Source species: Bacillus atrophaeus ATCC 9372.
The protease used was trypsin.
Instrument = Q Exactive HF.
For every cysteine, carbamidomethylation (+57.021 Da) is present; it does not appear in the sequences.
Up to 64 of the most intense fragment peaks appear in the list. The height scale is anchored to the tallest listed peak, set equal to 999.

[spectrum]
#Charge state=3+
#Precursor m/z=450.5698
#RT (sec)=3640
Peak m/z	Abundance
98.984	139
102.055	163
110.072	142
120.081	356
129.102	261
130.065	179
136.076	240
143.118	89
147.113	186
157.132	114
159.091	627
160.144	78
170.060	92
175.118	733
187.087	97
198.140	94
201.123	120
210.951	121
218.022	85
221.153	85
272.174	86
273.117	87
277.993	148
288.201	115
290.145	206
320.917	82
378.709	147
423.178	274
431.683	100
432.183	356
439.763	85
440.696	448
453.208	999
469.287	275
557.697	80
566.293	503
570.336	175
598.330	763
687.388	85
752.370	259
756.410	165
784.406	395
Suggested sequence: IRQAEWLYDR
Chance of being right: 0.99
Also possible: none in contention
Modified residues: none | Formula: C61H92N18O17 | Theoretical neutral mass: 1348.6888 Da | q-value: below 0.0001 | Protein match: Ribosomal-protein-serine N-acetyltransferase (BATR1942_00425, A0ABM5LT43) | Protein positions: 155-164 | Taxon: Bacillus atrophaeus | Stretches of unproven order: I1-A4
Peak labels:
mz,ion
102.055,immonium E
136.076,immonium Y
159.091,immonium W
175.118,y1
273.117,y2-NH3
290.145,y2
453.208,y3
469.287,b4
566.293,y4
570.336,a5
598.330,b5
752.370,y5
756.410,a6
784.406,b6